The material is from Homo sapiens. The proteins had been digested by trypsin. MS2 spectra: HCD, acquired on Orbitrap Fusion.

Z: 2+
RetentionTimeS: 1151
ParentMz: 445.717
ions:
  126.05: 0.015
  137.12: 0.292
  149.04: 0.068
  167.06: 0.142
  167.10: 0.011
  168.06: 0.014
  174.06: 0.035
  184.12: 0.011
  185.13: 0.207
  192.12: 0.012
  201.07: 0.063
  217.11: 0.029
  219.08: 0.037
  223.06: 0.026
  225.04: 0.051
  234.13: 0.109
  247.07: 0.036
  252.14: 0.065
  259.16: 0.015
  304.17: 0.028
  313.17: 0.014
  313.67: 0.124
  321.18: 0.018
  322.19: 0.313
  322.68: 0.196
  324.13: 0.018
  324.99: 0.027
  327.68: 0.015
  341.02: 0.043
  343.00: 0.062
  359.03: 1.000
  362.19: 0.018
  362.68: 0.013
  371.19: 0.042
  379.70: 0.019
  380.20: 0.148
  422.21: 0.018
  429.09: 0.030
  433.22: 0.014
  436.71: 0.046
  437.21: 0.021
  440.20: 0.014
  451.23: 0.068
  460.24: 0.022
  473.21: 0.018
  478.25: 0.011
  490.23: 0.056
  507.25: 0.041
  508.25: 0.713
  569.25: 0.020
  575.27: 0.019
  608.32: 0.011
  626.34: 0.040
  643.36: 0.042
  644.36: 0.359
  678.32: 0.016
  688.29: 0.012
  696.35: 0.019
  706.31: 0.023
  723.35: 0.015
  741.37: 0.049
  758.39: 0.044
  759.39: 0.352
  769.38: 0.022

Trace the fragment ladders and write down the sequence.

Converting the precursor at m/z 445.717 (2+) to neutral mass gives 889.419 Da.

Start at 19.018 (water plus a proton) and follow the y series from the C-terminus:
y1 185.13: +166.11 = R(+10.01)
y2 322.19: +137.06 = H
y3 451.23: +129.04 = E
y4 508.25: +57.02 = G
y5 644.36: +136.11 = K(+8.01)
y6 759.39: +115.03 = D
The whole peptide (MH+) lies 131.04 above the last y ion, matching M

Starting from a proton (1.007), the b series reads from the N-terminus:
b2 247.07: +246.06 = tentatively D + M, order unknown
b(n) 440.20: +193.13 = a gap, left open
b(n) 569.25: +129.05 = E
b(n) 706.31: +137.06 = H
MH+ - H2O - last b ion: 166.11 = R(+10.01)

The matched sequence, MDK(+8)GEHR(+10), has a theoretical mass of 889.420 Da.

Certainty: very strong
Fragment assignments: 185.13 y(1), 322.19 y(2), 451.23 y(3), 508.25 y(4), 644.36 y(5), 322.68 y(5)^2+, 759.39 y(6), 380.20 y(6)^2+, 247.07 b(2), 440.20 b(4), 569.25 b(5), 706.31 b(6), 433.22 y(3)-H2O, 626.34 y(5)-H2O, 741.37 y(6)-H2O, 371.19 y(6)-H2O^2+, 688.29 b(6)-H2O, 219.08 a(2), 436.71 precursor-H2O^2+, 437.21 precursor-NH3^2+, 252.14 int(DK(+8)), 324.13 int(GEH), 460.24 int(K(+8)GEH)